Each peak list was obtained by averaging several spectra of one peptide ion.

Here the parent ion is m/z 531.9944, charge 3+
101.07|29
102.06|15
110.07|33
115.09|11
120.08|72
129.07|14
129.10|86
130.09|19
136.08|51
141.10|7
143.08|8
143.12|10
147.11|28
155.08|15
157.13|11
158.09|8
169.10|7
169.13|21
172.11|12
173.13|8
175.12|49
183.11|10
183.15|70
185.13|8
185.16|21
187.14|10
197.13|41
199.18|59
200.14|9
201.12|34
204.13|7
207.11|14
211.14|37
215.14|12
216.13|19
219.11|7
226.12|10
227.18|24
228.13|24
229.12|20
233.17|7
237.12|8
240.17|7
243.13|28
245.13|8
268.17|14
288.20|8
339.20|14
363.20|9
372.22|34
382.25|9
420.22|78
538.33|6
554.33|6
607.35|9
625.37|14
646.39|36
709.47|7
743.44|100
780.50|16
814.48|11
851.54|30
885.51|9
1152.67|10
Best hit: LLSKPGIAAPIIGTSR
How sure: 0.99
Close rivals: none close
Mods: none; Molecular formula: C72H128N20O20; Explained intensity: 36%; Backbone bonds with an ion: 9 of 15; From protein: 1-deoxyxylulose-5-phosphate synthase YajO (yajO, P77735); Protein's organism: Escherichia coli
Matched peaks: 158.09 (y1-NH3); 175.12 (y1); 199.18 (a2); 227.18 (b2); 245.13 (y2-NH3); 268.17 (internal-PGI); 339.20 (internal-PGIA); 363.20 (y3); 372.22 (y7 2+); 420.22 (y4); 646.39 (y6); 709.47 (b7); 743.44 (y7); 780.50 (b8); 814.48 (y8); 851.54 (b9); 885.51 (y9); 1152.67 (y12)

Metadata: The sample material stems from Escherichia coli. Fragmented using HCD.